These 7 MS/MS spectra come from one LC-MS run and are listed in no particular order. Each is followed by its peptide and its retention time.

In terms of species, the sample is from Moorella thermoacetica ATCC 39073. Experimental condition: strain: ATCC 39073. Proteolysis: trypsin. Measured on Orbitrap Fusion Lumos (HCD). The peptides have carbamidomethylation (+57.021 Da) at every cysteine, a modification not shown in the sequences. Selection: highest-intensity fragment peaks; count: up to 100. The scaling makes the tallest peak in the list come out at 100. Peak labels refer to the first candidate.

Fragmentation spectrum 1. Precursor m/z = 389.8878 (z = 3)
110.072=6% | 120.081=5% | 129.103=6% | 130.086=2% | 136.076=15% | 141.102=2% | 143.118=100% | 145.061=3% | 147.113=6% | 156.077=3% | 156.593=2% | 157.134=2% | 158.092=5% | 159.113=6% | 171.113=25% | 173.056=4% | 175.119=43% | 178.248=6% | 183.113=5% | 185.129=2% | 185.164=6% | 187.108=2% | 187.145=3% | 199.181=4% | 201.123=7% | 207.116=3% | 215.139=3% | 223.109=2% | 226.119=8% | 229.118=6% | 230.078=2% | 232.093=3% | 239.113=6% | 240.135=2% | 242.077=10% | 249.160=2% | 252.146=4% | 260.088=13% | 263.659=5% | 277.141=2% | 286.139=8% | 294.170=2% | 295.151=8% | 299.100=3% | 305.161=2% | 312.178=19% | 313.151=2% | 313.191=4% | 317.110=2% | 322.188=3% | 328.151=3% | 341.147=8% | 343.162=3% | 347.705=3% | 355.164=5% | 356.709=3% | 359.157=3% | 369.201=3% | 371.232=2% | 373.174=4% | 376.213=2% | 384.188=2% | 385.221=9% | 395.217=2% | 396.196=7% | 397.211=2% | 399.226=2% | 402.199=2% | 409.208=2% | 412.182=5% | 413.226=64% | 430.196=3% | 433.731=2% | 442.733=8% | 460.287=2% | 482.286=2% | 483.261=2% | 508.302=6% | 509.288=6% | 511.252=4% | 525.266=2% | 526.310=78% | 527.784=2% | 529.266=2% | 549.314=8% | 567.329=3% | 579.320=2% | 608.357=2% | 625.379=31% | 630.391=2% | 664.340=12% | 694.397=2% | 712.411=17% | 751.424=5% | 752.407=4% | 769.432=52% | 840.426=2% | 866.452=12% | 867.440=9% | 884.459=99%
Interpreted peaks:
175.12,y1 +R
312.18,y2 +H
156.59,y2^2
413.23,y3 +T
207.12,y3^2
526.31,y4 +L
263.66,y4^2
625.38,y5 +V
313.19,y5^2
712.41,y6 +S
356.71,y6^2
769.43,y7 +G
385.22,y7^2
884.46,y8 +D
442.73,y8^2
527.78,y10^2 +GI
171.11,b2 +IG
399.23,b4 +ID
158.09,y1-NH3
294.17,y2-H2O
295.15,y2-NH3
395.22,y3-H2O
396.20,y3-NH3
508.30,y4-H2O
509.29,y4-NH3
608.36,y5-NH3
694.40,y6-H2O
347.71,y6-H2O^2
751.42,y7-H2O
752.41,y7-NH3
376.21,y7-H2O^2
866.45,y8-H2O
867.44,y8-NH3
433.73,y8-H2O^2
525.27,b6-H2O
143.12,a2
371.23,a4
145.06,int. GS
159.11,int. SV-CO
173.06,int. DG
187.11,int. SV
187.15,int. LT-CO
201.12,int. ID-CO
215.14,int. LT
229.12,int. ID
239.11,int. TH
242.08,int. DGS-H2O
260.09,int. DGS
286.14,int. GID
343.16,int. GIDG
359.16,int. DGSV
373.17,int. IDGS
110.07,immonium H
Assignment: IGIDGSVLTHR
ID confidence: 99%
Next best: none
RT: 42.4 min

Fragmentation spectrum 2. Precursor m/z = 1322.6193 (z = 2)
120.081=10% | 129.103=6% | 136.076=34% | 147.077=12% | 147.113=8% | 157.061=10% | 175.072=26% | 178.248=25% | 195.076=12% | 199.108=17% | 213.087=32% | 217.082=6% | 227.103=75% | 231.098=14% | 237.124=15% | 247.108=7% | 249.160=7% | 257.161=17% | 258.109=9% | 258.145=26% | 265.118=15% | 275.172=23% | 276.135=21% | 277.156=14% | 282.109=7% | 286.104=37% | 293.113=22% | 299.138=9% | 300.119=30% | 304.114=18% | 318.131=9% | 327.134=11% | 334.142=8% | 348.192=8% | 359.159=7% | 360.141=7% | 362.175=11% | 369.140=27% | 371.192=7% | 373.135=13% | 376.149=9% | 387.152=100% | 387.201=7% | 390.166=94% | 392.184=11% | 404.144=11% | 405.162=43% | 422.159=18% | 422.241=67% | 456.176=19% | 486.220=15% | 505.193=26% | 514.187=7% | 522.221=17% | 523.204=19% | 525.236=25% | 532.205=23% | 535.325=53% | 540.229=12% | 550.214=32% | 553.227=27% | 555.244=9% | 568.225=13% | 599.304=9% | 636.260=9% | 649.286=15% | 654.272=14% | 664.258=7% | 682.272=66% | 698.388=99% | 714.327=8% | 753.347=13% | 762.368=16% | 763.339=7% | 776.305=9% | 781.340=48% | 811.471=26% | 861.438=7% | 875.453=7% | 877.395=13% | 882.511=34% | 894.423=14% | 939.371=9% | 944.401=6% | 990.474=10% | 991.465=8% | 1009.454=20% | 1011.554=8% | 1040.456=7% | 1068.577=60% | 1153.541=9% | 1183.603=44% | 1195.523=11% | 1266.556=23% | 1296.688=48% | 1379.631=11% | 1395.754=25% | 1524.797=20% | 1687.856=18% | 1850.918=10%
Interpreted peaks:
147.11,y1 +K
275.17,y2 +Q
422.24,y3 +F
535.33,y4 +L
698.39,y5 +Y
811.47,y6 +I
882.51,y7 +A
1011.55,y8 +E
1068.58,y9 +G
1183.60,y10 +D
1296.69,y11 +L
1395.75,y12 +V
1524.80,y13 +E
1687.86,y14 +Y
1850.92,y15 +Y
175.07,b2 +SS
304.11,b3 +E
405.16,b4 +T
568.23,b5 +Y
129.10,y1-H2O
257.16,y2-H2O
258.15,y2-NH3
157.06,b2-H2O
286.10,b3-H2O
387.15,b4-H2O
550.21,b5-H2O
776.31,b7-H2O
939.37,b8-H2O
147.08,a2
540.23,a5
199.11,int. PE-CO
213.09,int. ET-H2O
217.08,int. SE
227.10,int. PE
231.10,int. ET
237.12,int. TY-CO
247.11,int. TY-H2O
249.16,int. IY-CO
258.11,int. GEA
265.12,int. TY
276.14,int. FQ
277.16,int. IY
293.11,int. EY
299.14,int. YY-CO
300.12,int. SET-H2O
318.13,int. SET
327.13,int. YY
348.19,int. AIY
371.19,int. GEAI
373.14,int. DGEA
390.17,int. YPE
392.18,int. YEV
456.18,int. EYY
553.23,int. YPEY
555.24,int. YYEV
682.27,int. PEYYE
781.34,int. PEYYEV
120.08,immonium F
136.08,immonium Y
Assignment: SSETYPEYYEVLDGEAIYLFQK
ID confidence: 99%
Next best: none
RT: 106.7 min

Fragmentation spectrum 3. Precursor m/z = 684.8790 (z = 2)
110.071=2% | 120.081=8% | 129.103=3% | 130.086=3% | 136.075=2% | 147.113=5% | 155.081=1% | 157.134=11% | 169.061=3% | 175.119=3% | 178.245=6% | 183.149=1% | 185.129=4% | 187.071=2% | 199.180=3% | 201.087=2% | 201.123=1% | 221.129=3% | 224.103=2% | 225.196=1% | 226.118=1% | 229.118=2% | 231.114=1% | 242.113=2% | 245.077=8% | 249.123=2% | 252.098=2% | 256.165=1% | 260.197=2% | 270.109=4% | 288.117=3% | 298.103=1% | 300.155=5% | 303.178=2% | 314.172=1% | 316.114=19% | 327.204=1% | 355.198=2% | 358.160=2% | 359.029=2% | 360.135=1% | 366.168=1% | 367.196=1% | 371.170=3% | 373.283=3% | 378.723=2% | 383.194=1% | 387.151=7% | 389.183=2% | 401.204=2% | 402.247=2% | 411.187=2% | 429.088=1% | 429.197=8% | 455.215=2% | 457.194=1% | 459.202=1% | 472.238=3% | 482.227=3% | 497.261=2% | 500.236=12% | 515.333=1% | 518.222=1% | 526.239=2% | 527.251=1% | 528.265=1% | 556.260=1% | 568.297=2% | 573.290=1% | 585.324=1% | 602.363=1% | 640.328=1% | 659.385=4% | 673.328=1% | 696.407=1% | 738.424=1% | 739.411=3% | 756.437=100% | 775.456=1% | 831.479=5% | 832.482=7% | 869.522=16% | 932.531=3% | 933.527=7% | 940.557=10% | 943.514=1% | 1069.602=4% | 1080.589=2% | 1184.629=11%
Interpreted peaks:
175.12,y1 +R
303.18,y3 +AG
402.25,y4 +V
515.33,y5 +L
602.36,y6 +S
659.39,y7 +G
756.44,y8 +P
378.72,y8^2
869.52,y9 +L
940.56,y10 +A
1069.60,y11 +E
1184.63,y12 +D
185.13,b2 +AI
300.16,b3 +D
429.20,b4 +E
500.24,b5 +A
738.42,y8-H2O
739.41,y8-NH3
411.19,b4-H2O
482.23,b5-H2O
157.13,a2
401.20,a4
472.24,a5
155.08,int. PG
201.09,int. EA
201.12,int. SL
224.10,int. PGS-H2O
229.12,int. ID
242.11,int. PGS
245.08,int. DE
298.10,int. DEA-H2O
314.17,int. EAL
316.11,int. DEA
355.20,int. LPGS
358.16,int. IDE
Assignment: AIDEALPGSLVAGR
ID confidence: 99%
Next best: none
RT: 66.6 min

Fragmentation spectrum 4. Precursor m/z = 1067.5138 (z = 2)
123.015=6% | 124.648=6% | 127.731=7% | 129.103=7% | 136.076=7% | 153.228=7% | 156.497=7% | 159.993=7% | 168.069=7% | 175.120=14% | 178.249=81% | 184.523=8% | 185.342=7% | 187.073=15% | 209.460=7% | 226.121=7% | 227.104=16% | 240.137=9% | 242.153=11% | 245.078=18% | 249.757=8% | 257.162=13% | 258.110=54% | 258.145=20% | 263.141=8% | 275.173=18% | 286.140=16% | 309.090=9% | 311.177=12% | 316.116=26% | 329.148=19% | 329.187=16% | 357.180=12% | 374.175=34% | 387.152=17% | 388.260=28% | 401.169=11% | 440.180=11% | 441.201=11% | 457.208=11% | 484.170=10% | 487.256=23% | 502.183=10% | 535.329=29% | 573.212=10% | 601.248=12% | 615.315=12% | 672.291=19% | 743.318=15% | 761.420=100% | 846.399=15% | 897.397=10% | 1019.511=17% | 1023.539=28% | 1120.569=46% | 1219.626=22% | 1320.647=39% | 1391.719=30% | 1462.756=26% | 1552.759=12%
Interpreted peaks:
275.17,y2 +QK
388.26,y3 +I
535.33,y4 +F
761.42,y6 +PE
1019.51,y8 +EE
1120.57,y9 +T
1219.63,y10 +V
1391.72,y12 +AT
1462.76,y13 +A
187.07,b2 +AD
258.11,b3 +A
357.18,b4 +V
601.25,b6 +DE
672.29,b7 +A
743.32,b8 +A
129.10,y1-H2O
257.16,y2-H2O
258.15,y2-NH3
897.40,b10-H2O
227.10,int. EP
242.15,int. IQ
245.08,int. DE
286.14,int. DAV
316.12,int. DEA
374.18,int. PEF
387.15,int. DEAA
401.17,int. DAVD
487.26,int. PEFI
615.32,int. PEFIQ
Assignment: ADAVDEAAATVTEEPEFIQK
ID confidence: 99%
Next best: none
RT: 84.8 min

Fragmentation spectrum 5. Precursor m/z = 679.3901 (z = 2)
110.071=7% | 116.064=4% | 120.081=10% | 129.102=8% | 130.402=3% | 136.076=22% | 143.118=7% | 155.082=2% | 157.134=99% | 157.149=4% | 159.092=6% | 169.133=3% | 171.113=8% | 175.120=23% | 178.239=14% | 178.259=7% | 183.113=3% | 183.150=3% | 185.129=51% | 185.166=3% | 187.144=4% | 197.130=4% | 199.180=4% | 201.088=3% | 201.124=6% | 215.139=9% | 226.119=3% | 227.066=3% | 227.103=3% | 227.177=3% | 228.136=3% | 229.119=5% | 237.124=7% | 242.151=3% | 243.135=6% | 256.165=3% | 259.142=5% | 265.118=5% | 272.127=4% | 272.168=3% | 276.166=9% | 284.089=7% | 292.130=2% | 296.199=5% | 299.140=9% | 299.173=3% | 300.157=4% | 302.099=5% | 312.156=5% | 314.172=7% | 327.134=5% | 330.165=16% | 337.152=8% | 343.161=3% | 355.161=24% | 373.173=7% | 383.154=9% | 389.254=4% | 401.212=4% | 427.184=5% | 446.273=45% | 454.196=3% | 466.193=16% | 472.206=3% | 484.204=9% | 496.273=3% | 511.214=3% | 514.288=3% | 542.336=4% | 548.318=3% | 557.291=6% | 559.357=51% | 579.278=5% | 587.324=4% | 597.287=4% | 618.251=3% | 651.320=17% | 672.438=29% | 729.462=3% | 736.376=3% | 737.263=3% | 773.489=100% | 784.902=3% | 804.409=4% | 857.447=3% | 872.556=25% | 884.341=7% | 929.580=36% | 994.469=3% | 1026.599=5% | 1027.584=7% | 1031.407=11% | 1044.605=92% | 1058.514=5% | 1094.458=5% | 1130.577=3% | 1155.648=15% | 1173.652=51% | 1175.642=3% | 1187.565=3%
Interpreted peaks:
175.12,y1 +R
276.17,y2 +T
389.25,y3 +L
446.27,y4 +G
559.36,y5 +I
672.44,y6 +I
773.49,y7 +T
872.56,y8 +V
929.58,y9 +G
1044.61,y10 +N[Deamidated]
1173.65,y11 +E
587.32,y11^2
185.13,b2 +AL
314.17,b3 +E
259.14,y2-NH3
542.34,y5-NH3
1026.60,y10-H2O
1027.58,y10-NH3
514.29,y10-NH3^2
1155.65,y11-H2O
157.13,a2
143.12,int. IG-CO
171.11,int. IG
183.11,int. VT-H2O
187.14,int. TI-CO
197.13,int. TI-H2O
199.18,int. II-CO
201.12,int. VT
215.14,int. TI
227.18,int. II
243.14,int. LE
272.13,int. N[Deamidated]GV
284.09,int. EN[Deamidated]G-H2O
302.10,int. EN[Deamidated]G
373.17,int. N[Deamidated]GVT
Assignment: ALEN[Deamidated]GVTIIGLTR
ID confidence: 99%
Next best: none
RT: 80.5 min

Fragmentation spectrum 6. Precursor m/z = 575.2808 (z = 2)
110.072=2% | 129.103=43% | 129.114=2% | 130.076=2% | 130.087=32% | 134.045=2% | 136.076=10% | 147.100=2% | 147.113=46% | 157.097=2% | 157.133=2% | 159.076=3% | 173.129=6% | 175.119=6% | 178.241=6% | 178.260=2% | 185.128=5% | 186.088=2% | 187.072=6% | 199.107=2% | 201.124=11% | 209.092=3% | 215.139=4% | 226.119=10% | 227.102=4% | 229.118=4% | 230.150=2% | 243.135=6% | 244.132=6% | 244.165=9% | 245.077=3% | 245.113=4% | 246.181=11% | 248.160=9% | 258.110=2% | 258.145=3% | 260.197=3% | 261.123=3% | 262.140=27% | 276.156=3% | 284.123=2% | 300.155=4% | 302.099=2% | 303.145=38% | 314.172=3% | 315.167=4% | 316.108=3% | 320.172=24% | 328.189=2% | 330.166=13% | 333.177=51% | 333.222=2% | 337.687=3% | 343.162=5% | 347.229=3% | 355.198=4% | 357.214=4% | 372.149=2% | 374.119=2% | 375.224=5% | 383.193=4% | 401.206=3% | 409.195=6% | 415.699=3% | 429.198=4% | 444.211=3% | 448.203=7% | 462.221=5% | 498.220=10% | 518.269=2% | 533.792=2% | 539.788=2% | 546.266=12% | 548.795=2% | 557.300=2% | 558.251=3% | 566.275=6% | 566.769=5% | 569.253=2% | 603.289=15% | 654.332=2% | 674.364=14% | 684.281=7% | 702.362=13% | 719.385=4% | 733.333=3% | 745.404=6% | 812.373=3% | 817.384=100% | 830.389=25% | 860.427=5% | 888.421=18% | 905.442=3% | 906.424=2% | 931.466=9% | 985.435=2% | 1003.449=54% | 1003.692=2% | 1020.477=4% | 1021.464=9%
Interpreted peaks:
147.11,y1 +K
262.14,y2 +D
333.18,y3 +A
448.20,y4 +D
733.33,y7 +EGV
830.39,y8 +P
415.70,y8^2
320.17,b2 +YR
546.27,b4 +PE
603.29,b5 +G
702.36,b6 +V
817.38,b7 +D
409.20,b7^2
888.42,b8 +A
1003.45,b9 +D
129.10,y1-H2O
130.09,y1-NH3
244.13,y2-H2O
245.11,y2-NH3
315.17,y3-H2O
812.37,y8-H2O
303.15,b2-NH3
985.44,b9-H2O
518.27,a4
674.36,a6
860.43,a8
566.28,parent-H2O^2
566.77,parent-NH3^2
157.10,int. GV
159.08,int. EG-CO
187.07,int. EG
199.11,int. PE-CO
209.09,int. PE-H2O
227.10,int. PE
284.12,int. PEG
302.10,int. DAD
343.16,int. GVDA
383.19,int. PEGV
498.22,int. PEGVD
569.25,int. PEGVDA
129.11,immonium R
136.08,immonium Y
Assignment: YRPEGVDADK
ID confidence: 99%
Next best: none
RT: 12.7 min

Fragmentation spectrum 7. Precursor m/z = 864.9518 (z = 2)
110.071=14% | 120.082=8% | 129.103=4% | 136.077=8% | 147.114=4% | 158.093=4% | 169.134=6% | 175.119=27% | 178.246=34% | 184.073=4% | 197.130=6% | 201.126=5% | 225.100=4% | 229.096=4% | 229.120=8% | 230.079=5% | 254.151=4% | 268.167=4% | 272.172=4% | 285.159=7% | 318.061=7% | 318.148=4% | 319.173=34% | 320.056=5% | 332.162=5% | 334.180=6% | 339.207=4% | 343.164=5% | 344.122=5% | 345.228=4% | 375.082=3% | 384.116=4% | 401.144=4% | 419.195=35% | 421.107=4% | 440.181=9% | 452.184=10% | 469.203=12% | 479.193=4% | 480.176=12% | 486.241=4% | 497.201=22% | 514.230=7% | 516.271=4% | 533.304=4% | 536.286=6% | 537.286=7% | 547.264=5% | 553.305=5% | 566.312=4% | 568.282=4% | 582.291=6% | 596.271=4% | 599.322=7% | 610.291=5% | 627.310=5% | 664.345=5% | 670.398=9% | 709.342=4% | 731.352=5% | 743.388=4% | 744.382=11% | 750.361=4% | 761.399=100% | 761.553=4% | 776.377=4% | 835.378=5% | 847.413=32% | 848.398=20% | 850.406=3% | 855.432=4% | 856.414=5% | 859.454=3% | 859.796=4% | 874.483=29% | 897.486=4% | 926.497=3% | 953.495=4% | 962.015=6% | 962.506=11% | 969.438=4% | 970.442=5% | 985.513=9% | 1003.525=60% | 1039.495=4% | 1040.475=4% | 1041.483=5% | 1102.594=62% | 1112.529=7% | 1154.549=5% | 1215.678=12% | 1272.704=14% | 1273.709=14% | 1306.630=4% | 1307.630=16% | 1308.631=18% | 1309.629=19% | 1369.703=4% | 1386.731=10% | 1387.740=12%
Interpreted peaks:
175.12,y1 +R
533.30,y5
664.35,y6 +M
761.40,y7 +P
874.48,y8 +I
1003.53,y9 +E
1102.59,y10 +V
1215.68,y11 +L
1272.70,y12 +G
1386.73,y13 +N
229.12,b2 +IN[Deamidated]
343.16,b3 +N
514.23,b5 +NG
627.31,b6 +L
855.43,b8 +VE
158.09,y1-NH3
743.39,y7-H2O
985.51,y9-H2O
1369.70,y13-NH3
440.18,b4-NH3
497.20,b5-NH3
610.29,b6-NH3
201.13,a2
230.08,int. N[Deamidated]N
344.12,int. N[Deamidated]NN
401.14,int. N[Deamidated]NNG
1273.71,y12 M+1
1387.74,y13 M+1
Assignment: IN[Deamidated]NNGLVEIPMGTSLR
ID confidence: 95%
Next best: none
RT: 85.0 min